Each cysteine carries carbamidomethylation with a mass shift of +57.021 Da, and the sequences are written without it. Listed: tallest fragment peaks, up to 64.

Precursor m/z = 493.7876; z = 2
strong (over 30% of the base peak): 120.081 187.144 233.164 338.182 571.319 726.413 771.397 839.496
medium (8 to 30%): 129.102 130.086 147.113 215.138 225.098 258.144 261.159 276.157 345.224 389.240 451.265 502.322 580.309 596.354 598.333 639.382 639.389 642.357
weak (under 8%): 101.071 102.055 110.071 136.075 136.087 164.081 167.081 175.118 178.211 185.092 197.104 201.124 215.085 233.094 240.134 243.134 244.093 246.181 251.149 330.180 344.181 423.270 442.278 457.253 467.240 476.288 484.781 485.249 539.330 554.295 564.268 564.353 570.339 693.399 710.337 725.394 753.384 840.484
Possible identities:
* FLSHLIEK 0.99
Mods: none | Theoretical neutral mass: 985.5597 Da | Matched intensity: 62% | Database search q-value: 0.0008 | Precursor neutral mass: 985.561 Da | Order not fixed by the main ion series: none
What each peak is:
- imm. E, 102.055
- imm. H, 110.071
- imm. F, 120.081
- y(1)-H2O, 129.102
- y(1)-NH3, 130.086
- y(1), 147.113
- int SH-CO, 197.104
- int LS, 201.124
- int IE-CO, 215.138
- int SH, 225.098
- a(2), 233.164
- int IE, 243.134
- int HL, 251.149
- y(2)-H2O, 258.144
- b(2), 261.159
- y(2), 276.157
- b(3)-H2O, 330.180
- int LSH, 338.182
- y(3), 389.240
- int LSHL, 451.265
- a(4), 457.253
- b(4)-H2O, 467.240
- parent-H2O^2, 484.781
- b(4), 485.249
- y(4), 502.322
- a(5), 570.339
- b(5), 598.333
- y(5), 639.382
- y(6), 726.413
- y(7), 839.496

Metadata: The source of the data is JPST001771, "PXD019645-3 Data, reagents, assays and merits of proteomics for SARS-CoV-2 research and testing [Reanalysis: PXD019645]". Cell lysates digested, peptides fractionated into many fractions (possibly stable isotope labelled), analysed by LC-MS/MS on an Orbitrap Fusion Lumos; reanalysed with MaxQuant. Experimental condition: material: cells. Digestion protease: trypsin. What were the spectra measured on? Orbitrap Fusion Lumos.